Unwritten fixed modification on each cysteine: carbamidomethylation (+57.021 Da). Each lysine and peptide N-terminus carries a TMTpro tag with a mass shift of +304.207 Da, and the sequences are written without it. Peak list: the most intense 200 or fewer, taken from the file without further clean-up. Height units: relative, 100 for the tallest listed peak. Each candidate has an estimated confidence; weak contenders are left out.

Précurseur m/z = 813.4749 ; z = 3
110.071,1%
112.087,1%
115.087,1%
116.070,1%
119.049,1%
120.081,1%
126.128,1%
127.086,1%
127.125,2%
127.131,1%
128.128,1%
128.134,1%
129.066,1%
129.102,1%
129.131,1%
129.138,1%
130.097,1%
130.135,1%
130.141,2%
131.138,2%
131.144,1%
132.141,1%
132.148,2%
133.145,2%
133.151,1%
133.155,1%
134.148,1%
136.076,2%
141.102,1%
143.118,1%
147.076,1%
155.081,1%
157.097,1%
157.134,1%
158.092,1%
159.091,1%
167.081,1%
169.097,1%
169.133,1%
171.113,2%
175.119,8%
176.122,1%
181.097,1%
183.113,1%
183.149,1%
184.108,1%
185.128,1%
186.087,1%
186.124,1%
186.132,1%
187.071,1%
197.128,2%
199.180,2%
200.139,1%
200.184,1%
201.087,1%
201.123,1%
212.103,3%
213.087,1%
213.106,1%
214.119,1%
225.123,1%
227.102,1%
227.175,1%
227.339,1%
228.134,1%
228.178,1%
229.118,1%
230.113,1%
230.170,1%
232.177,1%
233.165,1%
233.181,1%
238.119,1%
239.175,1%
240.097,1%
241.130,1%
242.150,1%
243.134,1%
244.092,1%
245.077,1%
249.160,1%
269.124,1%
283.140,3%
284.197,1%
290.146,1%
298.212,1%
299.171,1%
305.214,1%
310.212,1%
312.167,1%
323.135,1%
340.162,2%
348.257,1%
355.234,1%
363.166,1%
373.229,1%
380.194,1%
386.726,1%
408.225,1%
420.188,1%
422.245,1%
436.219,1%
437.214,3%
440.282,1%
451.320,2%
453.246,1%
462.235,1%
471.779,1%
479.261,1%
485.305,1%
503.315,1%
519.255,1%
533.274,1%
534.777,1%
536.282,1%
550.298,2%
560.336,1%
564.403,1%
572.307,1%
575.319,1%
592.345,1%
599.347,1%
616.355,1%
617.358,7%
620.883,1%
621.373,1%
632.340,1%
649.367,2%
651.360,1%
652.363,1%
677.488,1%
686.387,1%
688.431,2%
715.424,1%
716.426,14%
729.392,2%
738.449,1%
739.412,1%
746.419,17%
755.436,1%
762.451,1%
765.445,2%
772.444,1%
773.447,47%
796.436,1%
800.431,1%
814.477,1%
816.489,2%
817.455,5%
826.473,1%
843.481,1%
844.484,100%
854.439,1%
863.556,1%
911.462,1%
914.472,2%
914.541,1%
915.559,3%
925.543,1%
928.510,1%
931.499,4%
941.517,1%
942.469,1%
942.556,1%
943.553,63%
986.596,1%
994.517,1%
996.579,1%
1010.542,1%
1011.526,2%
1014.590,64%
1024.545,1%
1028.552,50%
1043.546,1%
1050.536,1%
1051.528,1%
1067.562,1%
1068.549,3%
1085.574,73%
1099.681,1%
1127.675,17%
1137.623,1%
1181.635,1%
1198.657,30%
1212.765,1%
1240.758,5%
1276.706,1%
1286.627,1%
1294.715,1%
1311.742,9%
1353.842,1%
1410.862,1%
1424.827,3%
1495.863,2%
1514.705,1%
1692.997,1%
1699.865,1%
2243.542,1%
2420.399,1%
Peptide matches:
  PTGGVGAVALLIGPNAPVIFDR, almost certain
PTMs: only the fixed ones
Chemical formula: C106[13C]7H185N27[15N]2O30
Error: +0.5 ppm
Matched intensity: 94%
Backbone bonds with an ion: 20 of 21
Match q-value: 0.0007
Species: Rattus norvegicus
Measured neutral mass: 2437.403 Da
Residues the ladder does not order: P1-T2
Labelled peaks:
112.087  immonium R-17
120.081  immonium F
126.128  reporter ion
127.086  internal-GP-28
127.125  reporter ion
127.131  reporter ion
128.128  reporter ion
128.134  reporter ion
129.066  internal-GA
129.102  internal-GV-28
129.131  reporter ion
129.138  reporter ion
130.135  reporter ion
130.141  reporter ion
131.138  reporter ion
131.144  reporter ion
132.141  reporter ion
132.148  reporter ion
133.145  reporter ion
133.151  reporter ion
133.155  reporter ion
134.148  reporter ion
141.102  internal-AP-28
143.118  internal-AV-28
155.081  internal-GP
157.097  internal-GV
157.134  internal-AL-28
158.092  y1-17
169.097  internal-AP
169.133  internal-PV-28
171.113  internal-AV
175.119  y1
176.122  y1+i
184.108  internal-PN-28
185.128  internal-AL
186.087  internal-NA
186.132  internal-AL+i
197.128  internal-PV
199.180  internal-LL-28
200.184  internal-LL-28+i
212.103  internal-PN
213.106  internal-PN+i
214.119  internal-GGV
227.175  internal-LL
228.134  internal-VGA
228.178  internal-LL+i
242.150  internal-AVA
269.124  internal-GPN
283.140  internal-PNA
284.197  internal-VAL
290.146  y2
298.212  internal-ALL
299.171  internal-GAVA
305.214  tag ion
310.212  internal-PVI
340.162  internal-GPNA
355.234  internal-AVAL
380.194  internal-PNAP
420.188  y3-17
437.214  y3
479.261  internal-PNAPV
485.305  b2-18
503.315  b2
533.274  y4-17
534.777  y10-17(2+)
550.298  y4
560.336  b3
572.307  internal-PVIFD
592.345  internal-PNAPVI
599.347  b4-18
617.358  b4
632.340  y5-17
649.367  y5
688.431  a5
716.426  b5
729.392  y6-17
746.419  y6
755.436  b6-18
773.447  b6
800.431  y7-17
816.489  a7
817.455  y7
826.473  b7-18
844.484  b7
914.472  y8-17
915.559  a8
925.543  b8-18
931.499  y8
943.553  b8
986.596  a9
996.579  b9-18
1010.542  y9-18
1011.526  y9-17
1014.590  b9
1028.552  y9
1067.562  y10-18
1068.549  y10-17
1085.574  y10
1099.681  a10
1127.675  b10
1181.635  y11-17
1198.657  y11
1212.765  a11
1240.758  b11
1294.715  y12-17
1311.742  y12
1353.842  b12
1410.862  b13
1424.827  y13
1495.863  y14
1692.997  b16

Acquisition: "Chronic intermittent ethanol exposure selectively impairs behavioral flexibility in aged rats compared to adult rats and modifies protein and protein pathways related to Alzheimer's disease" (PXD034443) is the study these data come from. Organism(s): Rattus norvegicus. Conditions of this sample: material: hippocampus; time: young adult (8 weeks old at start); tmt mix: ethanol gavage and water gavage rats; fraction: 18. Enzyme: trypsin. The measurements were made on Q Exactive HF.